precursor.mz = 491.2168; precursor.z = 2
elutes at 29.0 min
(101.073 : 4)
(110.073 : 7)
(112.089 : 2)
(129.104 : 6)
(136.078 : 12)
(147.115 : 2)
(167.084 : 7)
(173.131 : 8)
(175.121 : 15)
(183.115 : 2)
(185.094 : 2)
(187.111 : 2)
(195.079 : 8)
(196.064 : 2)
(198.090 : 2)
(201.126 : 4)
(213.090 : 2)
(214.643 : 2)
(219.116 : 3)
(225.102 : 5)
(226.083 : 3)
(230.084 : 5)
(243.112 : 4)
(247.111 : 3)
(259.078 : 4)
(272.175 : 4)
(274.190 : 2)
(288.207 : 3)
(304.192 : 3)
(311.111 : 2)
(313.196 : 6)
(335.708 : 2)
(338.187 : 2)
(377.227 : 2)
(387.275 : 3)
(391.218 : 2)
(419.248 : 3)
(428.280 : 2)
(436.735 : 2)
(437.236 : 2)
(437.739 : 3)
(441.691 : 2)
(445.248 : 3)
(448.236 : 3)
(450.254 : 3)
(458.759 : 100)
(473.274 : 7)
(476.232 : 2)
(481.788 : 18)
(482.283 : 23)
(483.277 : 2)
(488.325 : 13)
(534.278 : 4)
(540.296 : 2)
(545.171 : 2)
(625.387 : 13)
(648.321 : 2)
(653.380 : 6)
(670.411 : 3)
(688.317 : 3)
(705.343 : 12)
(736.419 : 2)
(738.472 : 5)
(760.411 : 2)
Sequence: EM(ox)GNDMIR
Probability: 90%
Modified residues: oxidation on M2; Calculated mass: 980.4056 Da; Precursor mass error: +13.7 ppm; Explained intensity: 13%; Backbone bonds with an ion: 6 of 7; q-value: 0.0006
Explained peaks:
175.121,y1
705.343,y6
259.078,b2-H2O
534.278,y4
288.207,y2
419.248,y3
688.317,y6-NH3
112.089,imm(R-NH3)
648.321,y5
545.171,b5-H2O
213.090,b2-CH4SO
Probable second peptide in the scan: QNIHTIVR [z=2] - b2 243.112, y2 274.190, y3 387.275, y4 488.325, y5 625.387, y6 738.472

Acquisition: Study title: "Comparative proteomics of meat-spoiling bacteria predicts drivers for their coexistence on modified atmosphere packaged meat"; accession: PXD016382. The sample: material: bacterial cells; medium: meat simulation medium; time: exponential growth phase. Protease for the digest: trypsin. The spectra come from Q Exactive HF-X, and fragmentation was by HCD.